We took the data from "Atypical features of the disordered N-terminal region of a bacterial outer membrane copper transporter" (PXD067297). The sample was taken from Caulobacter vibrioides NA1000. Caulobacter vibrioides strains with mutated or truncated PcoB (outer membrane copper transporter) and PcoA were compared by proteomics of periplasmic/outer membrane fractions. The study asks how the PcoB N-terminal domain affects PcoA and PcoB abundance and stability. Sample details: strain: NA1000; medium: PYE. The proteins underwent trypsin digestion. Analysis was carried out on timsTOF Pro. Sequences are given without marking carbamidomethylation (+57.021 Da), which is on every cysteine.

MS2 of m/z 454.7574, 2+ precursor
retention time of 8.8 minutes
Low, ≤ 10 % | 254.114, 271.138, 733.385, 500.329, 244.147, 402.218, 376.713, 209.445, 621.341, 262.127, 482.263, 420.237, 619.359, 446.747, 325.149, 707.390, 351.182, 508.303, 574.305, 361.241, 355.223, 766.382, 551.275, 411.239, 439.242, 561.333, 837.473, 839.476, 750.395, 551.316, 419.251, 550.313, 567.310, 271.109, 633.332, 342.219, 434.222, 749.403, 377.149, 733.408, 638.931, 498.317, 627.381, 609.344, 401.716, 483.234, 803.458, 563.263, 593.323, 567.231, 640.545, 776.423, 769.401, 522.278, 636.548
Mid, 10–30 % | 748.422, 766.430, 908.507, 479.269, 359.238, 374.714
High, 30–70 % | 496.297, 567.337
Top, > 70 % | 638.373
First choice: AAQAAHALR (confidence 0.99)
Mods: none
Share of listed intensity explained: 62%
Bond coverage: 6 of 8
Species: Caulobacter vibrioides
Observed mass: 907.500 Da
Order not shown by the fragments: A7-R9
Peak assignments:
mz,ion
638.373,y6
496.297,y4
567.337,y5
766.430,y7
908.507,p
479.269,y4-NH3
359.238,y3
254.114,b3-NH3
271.138,b3
621.341,y6-NH3
325.149,b4-NH3
837.473,y8
550.313,y5-NH3
342.219,y3-NH3
749.403,y7-NH3